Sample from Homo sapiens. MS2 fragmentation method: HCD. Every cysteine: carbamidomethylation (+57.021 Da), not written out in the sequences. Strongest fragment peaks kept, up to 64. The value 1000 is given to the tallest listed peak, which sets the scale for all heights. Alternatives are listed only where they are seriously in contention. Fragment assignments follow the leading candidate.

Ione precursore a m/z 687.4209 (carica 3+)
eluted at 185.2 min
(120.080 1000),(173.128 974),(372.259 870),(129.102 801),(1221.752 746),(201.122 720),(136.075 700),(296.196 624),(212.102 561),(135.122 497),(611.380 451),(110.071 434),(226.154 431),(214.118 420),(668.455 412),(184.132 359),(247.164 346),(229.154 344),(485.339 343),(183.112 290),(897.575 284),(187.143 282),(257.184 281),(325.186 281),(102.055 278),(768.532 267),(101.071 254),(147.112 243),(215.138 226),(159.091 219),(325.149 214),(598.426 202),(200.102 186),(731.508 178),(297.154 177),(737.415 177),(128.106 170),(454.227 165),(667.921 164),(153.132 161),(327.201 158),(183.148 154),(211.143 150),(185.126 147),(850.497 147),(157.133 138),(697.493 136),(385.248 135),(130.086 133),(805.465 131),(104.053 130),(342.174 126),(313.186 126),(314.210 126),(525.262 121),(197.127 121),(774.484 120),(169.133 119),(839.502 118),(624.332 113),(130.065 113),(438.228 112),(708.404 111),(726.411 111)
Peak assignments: 147.112 is y1, 372.259 is y3, 485.339 is y4, 598.426 is y5, 697.493 is y6, 768.532 is y7, 897.575 is y8, 1221.752 is y11, 611.380 is y11 2+, 667.921 is y12 2+, 774.484 is y15 2+, 201.122 is b2, 314.210 is b3, 726.411 is b8, 839.502 is b9, 129.102 is y1-H2O, 130.086 is y1-NH3, 183.112 is b2-H2O, 296.196 is b3-H2O, 708.404 is b8-H2O, 173.128 is a2, 214.118 is internal GGV, 313.186 is internal IAQ, 325.186 is internal LPN, 327.201 is internal GGVL, 342.174 is internal QGGV, 454.227 is internal PNIQ[+0.9840], 525.262 is internal PNIQ[+0.9840]A, 624.332 is internal PNIQ[+0.9840]AV, 101.071 is Imm-Q
Potential peptides:
1) VTIAQGGVLPNIQ[+0.9840]AVLLPKK, fairly confident, 95%
Modified residues: deamidation on Q13; Elemental formula: C95H166N24O26; Precursor mass error: +0.2 ppm; Matched intensity: 51%